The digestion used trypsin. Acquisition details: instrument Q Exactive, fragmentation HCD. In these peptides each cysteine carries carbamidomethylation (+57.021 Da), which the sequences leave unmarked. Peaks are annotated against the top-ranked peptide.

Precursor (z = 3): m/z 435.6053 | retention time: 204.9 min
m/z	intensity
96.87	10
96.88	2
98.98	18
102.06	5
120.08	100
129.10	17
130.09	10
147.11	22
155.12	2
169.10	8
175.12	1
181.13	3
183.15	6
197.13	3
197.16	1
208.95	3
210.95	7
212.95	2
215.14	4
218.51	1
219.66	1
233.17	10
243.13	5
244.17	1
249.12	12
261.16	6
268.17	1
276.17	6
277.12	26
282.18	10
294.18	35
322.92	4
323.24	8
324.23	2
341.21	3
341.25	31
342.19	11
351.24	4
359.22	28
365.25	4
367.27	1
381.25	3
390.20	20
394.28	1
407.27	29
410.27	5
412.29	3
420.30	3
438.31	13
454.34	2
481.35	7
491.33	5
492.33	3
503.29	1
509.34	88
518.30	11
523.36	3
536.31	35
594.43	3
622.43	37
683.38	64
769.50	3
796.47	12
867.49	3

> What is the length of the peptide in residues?
11 residues.

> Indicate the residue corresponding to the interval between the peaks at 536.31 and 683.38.
Spacing 147.07 -> phenylalanine (F), residue mass 147.07.

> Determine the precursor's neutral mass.
First m/z − 1.00728, then × 3: 1303.794 Da.

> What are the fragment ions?
ion	m/z
Imm-E	102.06
Imm-F	120.08
y1-H2O	129.10
y1-NH3	130.09
y1	147.11
int PA	169.10
int VP	197.13
int EL-CO	215.14
b4(2+)	219.66
int LF-CO	233.17
int EL	243.13
int FE-CO	249.12
int LF	261.16
int VPA	268.17
y2-H2O	276.17
int FE	277.12
int PAL	282.18
y2	294.18
b3-H2O	323.24
b3-NH3	324.23
b3	341.25
y5(2+)	342.19
int LVPA	381.25
int LFE	390.20
y3	407.27
b4-H2O	420.30
b4	438.31
a5	481.35
b5-H2O	491.33
int LFEL	503.29
b5	509.34
y4-H2O	518.30
y4	536.31
a6	594.43
b6	622.43
y5	683.38
b7	769.50
y6	796.47
y7	867.49

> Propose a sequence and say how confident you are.
KLVPALFELFK (99%)

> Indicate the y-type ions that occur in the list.
y1, y2, y3, y4, y5, y6 and y7.

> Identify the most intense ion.
m/z 120.08 is Imm-F: the immonium ion of phenylalanine.

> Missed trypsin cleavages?
Cleavage did not occur after K1; the total is 1.

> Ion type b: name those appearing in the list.
b3, b4, b5, b6 and b7.